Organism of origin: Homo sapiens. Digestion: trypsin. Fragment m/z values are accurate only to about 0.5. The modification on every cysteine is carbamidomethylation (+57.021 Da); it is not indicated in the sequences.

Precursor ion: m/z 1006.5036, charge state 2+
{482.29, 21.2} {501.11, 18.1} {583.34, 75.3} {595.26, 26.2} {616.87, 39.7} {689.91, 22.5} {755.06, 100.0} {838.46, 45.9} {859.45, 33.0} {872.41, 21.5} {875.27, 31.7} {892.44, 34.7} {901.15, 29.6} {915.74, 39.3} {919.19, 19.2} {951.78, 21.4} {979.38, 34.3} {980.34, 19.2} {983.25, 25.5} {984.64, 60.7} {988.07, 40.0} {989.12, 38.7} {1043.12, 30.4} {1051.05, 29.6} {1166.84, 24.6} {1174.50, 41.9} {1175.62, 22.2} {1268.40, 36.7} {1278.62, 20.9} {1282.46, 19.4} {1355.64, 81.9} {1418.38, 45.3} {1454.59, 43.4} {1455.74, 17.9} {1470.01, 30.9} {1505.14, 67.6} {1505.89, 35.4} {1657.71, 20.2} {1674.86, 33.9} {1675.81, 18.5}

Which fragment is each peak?
583.34 = y10^2+ | 595.26 = y5 | 838.46 = y7 | 951.78 = y8 | 1174.50 = b10 | 1175.62 = b10 13C | 1355.64 = y11 | 1454.59 = y12 | 1455.74 = y12 13C | 1657.71 = b15-17 | 1674.86 = b15 | 1675.81 = b15 13C

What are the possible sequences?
{"DTDIIVW[Trp->Kynurenin]DVINESGLYR": "very likely"}